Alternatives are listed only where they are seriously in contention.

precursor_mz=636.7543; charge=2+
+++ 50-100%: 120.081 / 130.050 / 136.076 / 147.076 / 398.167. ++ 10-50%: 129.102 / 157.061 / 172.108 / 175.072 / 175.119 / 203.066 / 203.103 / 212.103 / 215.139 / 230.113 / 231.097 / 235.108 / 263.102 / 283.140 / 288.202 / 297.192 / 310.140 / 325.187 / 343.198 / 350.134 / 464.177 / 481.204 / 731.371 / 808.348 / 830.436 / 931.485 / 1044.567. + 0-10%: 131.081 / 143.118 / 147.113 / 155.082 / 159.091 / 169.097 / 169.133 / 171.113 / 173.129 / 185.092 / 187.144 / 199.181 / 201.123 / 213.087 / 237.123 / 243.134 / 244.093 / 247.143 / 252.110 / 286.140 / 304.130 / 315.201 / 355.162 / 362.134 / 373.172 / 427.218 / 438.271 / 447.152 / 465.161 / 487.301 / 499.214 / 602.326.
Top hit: SDFDPGQDTYQ
How sure: 99%
Modifications: none | Chemical formula: C54H73N13O23 | Mass error: -0.1 ppm | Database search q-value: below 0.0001 | Taxon: Mus musculus | Measured neutral mass: 1271.494 Da | Termini: one end was not made by the enzyme | Stretches of unproven order: S1-D2, P5-T9
Peak assignments:
- y1+, 147.08
- y2+, 310.14
- y7+, 808.35
- b2+, 203.07
- b3+, 350.13
- b4+, 465.16
- y1-NH3+, 130.05
- b4-H2O+, 447.15
- a2+, 175.07
- internal PG, 155.08
- internal DP-CO, 185.09
- internal DP, 213.09
- internal DF-CO, 235.11
- internal QD, 244.09
- internal DF, 263.10
- internal PGQ, 283.14
- internal DPGQ, 398.17
- internal PGQDT, 499.21
- imm(F), 120.08
- imm(Y), 136.08

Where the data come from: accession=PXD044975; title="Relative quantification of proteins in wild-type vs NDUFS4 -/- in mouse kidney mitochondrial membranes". The sample under study is from Mus musculus. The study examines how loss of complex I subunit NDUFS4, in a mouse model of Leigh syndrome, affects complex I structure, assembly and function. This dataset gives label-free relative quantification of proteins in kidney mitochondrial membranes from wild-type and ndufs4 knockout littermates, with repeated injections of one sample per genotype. Experimental condition: material: kidney mitochondrial membranes; genotype: Ndufs4 knockout (-/-); health: Leigh syndrome model; time: age 4-5 weeks. The protein sample was treated with trypsin for digestion. Fragmentation by HCD; spectra measured on Q Exactive HF.